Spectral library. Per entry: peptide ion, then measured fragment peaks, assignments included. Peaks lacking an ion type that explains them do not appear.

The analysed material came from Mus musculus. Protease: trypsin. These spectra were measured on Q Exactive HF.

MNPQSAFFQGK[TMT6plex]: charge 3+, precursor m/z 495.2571
120.081 <100>(Imm-F) 198.087 <3>(int(QS-H2O)) 198.124 <4>(int(PQ-CO)) 216.098 <2>(int(QS)) 217.152 <1>(y2²⁺)
219.113 <1>(int(AF)) 226.119 <22>(int(PQ)) 229.064 <3>(b2-NH3) 230.170 <14>(cleaved tag) 246.091 <5>(b2)
269.124 <2>(int(QSA-H2O)) 272.668 <2>(y3-NH3²⁺) 276.134 <2>(int(FQ)) 287.134 <1>(int(QSA)) 295.140 <11>(int(PQS-H2O))
306.145 <2>(int(SAF)) 313.150 <10>(int(PQS)) 326.117 <1>(b3-NH3) 340.161 <2>(int(NPQ)) 376.276 <14>(y1)
384.187 <6>(int(PQSA)) 433.297 <54>(y2) 531.256 <2>(int(PQSAF)) 543.345 <2>(y3-H2O) 544.329 <17>(y3-NH3)
561.356 <13>(y3) 611.260 <1>(b6-H2O) 629.271 <1>(b6) 708.424 <4>(y4) 855.493 <1>(y5)
Estimated probability: 99%

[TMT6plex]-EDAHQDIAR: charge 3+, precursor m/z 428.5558
158.092 <12>(y1-NH3) 175.119 <32>(y1) 181.108 <5>(int(AH-CO)) 185.128 <4>(int(IA)) 201.123 <5>(int(DI-CO))
209.103 <7>(int(AH)) 229.118 <2>(int(DI)) 229.129 <13>(y2-NH3) 230.170 <29>(cleaved tag) 244.093 <7>(int(QD))
246.156 <9>(y2) 266.124 <2>(int(HQ)) 331.218 <6>(a1) 357.177 <3>(int(QDI)) 359.212 <13>(b1)
359.240 <23>(y3) 370.195 <3>(y6²⁺) 454.700 <2>(b6-NH3²⁺) 457.240 <2>(y4-NH3) 463.213 <3>(b6²⁺)
474.239 <100>(b2) 474.266 <12>(y4) 517.282 <11>(a3) 545.276 <29>(b3) 584.315 <3>(y5-H2O)
585.298 <8>(y5-NH3) 602.325 <17>(y5) 654.340 <4>(a4) 682.334 <3>(b4)
Estimated probability: 99%

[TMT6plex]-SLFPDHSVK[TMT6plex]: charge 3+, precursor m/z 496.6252
120.081 <31>(Imm-F) 185.092 <3>(int(PD-CO)) 207.088 <4>(int(HS-H2O)) 213.087 <7>(int(PD)) 225.098 <11>(int(HS))
230.170 <64>(cleaved tag) 253.093 <5>(int(DH)) 289.207 <7>(a1) 317.202 <40>(b1) 341.215 <7>(y4-H2O²⁺)
350.145 <10>(int(PDH)) 350.221 <6>(y4²⁺) 359.249 <3>(y1-NH3) 376.275 <100>(y1) 402.291 <24>(a2)
412.275 <8>(b2-H2O) 430.286 <77>(b2) 463.750 <3>(b6²⁺) 475.344 <67>(y2) 498.260 <5>(b7-H2O²⁺)
544.365 <5>(y3-H2O) 549.359 <21>(a3) 562.376 <60>(y3) 577.354 <64>(b3) 681.424 <3>(y4-H2O)
699.434 <6>(y4) 789.434 <46>(b5)
Estimated probability: 99%